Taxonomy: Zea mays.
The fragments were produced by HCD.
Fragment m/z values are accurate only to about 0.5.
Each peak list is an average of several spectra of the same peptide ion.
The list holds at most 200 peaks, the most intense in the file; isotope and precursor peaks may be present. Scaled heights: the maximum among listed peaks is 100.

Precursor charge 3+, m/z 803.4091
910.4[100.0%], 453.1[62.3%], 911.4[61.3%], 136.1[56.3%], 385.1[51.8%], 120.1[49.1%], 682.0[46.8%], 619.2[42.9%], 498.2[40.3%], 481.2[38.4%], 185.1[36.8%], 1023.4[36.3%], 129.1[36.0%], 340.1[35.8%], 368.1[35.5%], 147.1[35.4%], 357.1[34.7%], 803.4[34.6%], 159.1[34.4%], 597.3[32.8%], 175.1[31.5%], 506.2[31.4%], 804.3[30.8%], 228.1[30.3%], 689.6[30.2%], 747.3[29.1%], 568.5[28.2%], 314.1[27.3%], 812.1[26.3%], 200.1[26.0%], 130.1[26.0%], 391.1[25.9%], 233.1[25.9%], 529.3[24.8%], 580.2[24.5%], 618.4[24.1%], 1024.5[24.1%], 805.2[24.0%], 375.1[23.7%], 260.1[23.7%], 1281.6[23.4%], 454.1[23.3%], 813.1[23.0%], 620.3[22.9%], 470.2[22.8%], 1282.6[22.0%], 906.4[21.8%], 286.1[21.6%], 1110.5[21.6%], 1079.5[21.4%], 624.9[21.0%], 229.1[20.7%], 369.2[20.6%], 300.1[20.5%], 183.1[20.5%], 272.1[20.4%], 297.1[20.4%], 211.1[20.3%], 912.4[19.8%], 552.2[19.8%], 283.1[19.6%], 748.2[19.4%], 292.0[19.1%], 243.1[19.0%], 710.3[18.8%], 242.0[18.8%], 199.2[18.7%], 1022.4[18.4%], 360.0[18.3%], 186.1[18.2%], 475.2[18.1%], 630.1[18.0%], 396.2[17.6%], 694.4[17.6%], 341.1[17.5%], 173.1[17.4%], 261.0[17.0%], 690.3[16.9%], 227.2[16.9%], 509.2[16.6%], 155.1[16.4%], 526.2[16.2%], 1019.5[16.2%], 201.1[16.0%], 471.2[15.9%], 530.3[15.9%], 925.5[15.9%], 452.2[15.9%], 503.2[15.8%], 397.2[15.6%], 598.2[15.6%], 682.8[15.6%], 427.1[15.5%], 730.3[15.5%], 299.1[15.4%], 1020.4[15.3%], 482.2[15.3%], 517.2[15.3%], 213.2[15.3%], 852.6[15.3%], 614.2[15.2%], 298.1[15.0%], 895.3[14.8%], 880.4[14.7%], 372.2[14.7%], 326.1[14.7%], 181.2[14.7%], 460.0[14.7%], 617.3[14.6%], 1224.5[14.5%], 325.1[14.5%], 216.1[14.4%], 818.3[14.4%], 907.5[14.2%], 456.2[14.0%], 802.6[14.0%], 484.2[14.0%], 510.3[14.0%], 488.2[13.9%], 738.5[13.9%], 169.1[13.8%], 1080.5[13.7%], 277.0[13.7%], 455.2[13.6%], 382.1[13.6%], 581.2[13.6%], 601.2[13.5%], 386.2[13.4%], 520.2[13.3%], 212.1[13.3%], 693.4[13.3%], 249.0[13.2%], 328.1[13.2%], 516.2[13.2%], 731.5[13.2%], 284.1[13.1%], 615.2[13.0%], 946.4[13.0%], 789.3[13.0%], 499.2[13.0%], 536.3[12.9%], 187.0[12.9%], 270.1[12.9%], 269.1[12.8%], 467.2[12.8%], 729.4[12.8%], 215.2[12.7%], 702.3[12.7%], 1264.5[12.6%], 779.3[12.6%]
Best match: AGANAIVIDSSQGNSIYQLDMIK
Posterior probability: 0.99
PTMs: none
Explained intensity: 32%
Order not shown by the fragments: A1-N4, D9-Q12
Peak identities: 129.1 -> b2 or y1-H2O | 136.1 -> Imm-Y | 147.1 -> y1 | 243.1 -> y2-NH3 | 260.1 -> y2 | 314.1 -> b4 | 368.1 -> b5-NH3 | 385.1 -> b5 | 386.2 -> b5 iso1 | 391.1 -> y3 | 481.2 -> b6-NH3 | 482.2 -> b6-NH3 iso1 | 488.2 -> y4-H2O | 498.2 -> b6 | 499.2 -> b6 iso1 | 506.2 -> y4 | 580.2 -> b7-NH3 | 597.3 -> b7 | 598.2 -> b7 iso1 | 619.2 -> y5 | 620.3 -> y5 iso1 | 693.4 -> b15 2+ or b8-NH3 | 710.3 -> b8 | 730.3 -> y6-NH3 | 747.3 -> y6 | 906.4 -> y16 2+ | 910.4 -> y7 | 911.4 -> y7 iso1 | 1023.4 -> y8 | 1024.5 -> y8 iso1 | 1110.5 -> y9 | 1224.5 -> y10 | 1281.6 -> y11 | 1282.6 -> y11 iso1